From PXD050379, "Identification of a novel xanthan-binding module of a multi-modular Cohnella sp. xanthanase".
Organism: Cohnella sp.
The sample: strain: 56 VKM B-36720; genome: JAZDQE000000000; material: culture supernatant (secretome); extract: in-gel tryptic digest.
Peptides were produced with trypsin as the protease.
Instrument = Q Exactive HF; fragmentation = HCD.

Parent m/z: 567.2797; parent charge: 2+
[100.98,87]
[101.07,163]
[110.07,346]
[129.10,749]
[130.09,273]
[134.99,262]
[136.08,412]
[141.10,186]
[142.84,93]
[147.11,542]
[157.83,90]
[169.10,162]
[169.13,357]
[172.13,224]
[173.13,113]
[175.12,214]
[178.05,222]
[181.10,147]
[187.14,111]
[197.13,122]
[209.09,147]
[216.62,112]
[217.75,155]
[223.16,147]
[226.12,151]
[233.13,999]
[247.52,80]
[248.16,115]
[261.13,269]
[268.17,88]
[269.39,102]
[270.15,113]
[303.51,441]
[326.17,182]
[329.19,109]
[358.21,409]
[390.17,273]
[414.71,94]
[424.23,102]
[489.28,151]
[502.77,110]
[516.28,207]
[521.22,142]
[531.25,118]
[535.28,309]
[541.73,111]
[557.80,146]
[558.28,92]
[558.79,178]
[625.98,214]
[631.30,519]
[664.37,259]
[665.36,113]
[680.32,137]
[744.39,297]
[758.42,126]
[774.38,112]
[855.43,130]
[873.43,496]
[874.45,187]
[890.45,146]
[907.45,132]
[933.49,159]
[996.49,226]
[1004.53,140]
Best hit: M[Oxidation]IELDGTPNK - very high, 99%
PTMs: oxidation on M1 | Mass error: +1.3 ppm | Matched intensity: 42% | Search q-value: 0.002 | Neutral mass: 1132.545 Da | Order not shown by the fragments: M1-I2, G6-T7, P8-N9
Peak annotations: 147.11: y1, 358.21: y3, 516.28: y5, 631.30: y6, 744.39: y7, 873.43: y8, 261.13: b2, 390.17: b3, 129.10: y1-H2O, 130.09: y1-NH3, 855.43: y8-H2O, 197.13: b2-CH4SO, 326.17: b3-CH4SO, 233.13: a2, 535.28: p-CH4SO++, 558.28: p-H2O++